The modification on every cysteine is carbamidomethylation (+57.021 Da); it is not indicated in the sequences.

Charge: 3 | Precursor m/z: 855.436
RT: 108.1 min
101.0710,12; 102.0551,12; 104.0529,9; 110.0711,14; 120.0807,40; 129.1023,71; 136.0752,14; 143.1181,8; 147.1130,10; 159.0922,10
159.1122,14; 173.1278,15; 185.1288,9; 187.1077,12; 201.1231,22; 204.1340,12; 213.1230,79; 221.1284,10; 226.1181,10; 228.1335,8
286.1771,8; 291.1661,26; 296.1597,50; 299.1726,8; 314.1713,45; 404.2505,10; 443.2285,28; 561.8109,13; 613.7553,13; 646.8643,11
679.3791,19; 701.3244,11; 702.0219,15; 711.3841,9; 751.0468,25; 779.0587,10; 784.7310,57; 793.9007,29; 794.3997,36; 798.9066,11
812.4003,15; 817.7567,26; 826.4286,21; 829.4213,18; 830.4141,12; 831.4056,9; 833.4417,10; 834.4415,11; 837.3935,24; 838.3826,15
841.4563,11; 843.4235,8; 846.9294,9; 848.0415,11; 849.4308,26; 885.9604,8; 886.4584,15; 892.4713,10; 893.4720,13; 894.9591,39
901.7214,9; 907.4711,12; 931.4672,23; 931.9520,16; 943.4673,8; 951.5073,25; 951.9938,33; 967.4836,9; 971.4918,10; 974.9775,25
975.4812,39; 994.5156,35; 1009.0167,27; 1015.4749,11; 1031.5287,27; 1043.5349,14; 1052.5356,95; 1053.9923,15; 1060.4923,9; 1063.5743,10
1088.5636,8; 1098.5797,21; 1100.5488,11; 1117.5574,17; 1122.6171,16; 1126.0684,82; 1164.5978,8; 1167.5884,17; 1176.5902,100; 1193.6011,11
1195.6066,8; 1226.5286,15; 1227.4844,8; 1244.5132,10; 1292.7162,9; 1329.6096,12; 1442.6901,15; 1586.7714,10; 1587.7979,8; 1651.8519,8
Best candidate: (ac)-AVTFSDLHTEEGIKSLDQFLSGK
Probability: 99%
Modifications: acetylation on the N-terminus
Calculated mass: 2563.2806 Da
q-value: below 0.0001
Precursor neutral mass: 2563.286 Da
What each peak is: 101.0710 -> imm(Q), 102.0551 -> imm(E), 110.0711 -> imm(H), 120.0807 -> imm(F), 129.1023 -> y1-H2O, 147.1130 -> y1, 173.1278 -> internal-VT-CO, 185.1288 -> a2, 187.1077 -> y2-NH3, 201.1231 -> internal-VT, 204.1340 -> y2, 213.1230 -> b2, 286.1771 -> a3, 291.1661 -> y3, 296.1597 -> b3-H2O, 314.1713 -> b3, 404.2505 -> y4, 443.2285 -> b4-H2O, 561.8109 -> y10++, 646.8643 -> y12++, 679.3791 -> y6, 711.3841 -> y13++, 751.0468 -> y20+++, 784.7310 -> y21+++, 794.3997 -> y7, 817.7567 -> y22+++, 826.4286 -> y15++, 849.4308 -> parent-H2O+++, 885.9604 -> b16++, 886.4584 -> y16-NH3++, 894.9591 -> y16++, 943.4673 -> b17++, 951.5073 -> y17++, 994.5156 -> y9, 1009.0167 -> y18++, 1043.5349 -> y19-H2O++, 1052.5356 -> y19++, 1117.5574 -> y20-NH3++, 1122.6171 -> y10, 1126.0684 -> y20++, 1167.5884 -> y21-H2O++, 1176.5902 -> y21++, 1292.7162 -> y12, 1329.6096 -> b12, 1442.6901 -> b13, 1651.8519 -> y15

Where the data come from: Sample details: material: tempeh; extract: SDS lysate, S-Trap tryptic peptides. Digestion of the proteins employed trypsin. These are HCD spectra acquired on Orbitrap Exploris 480.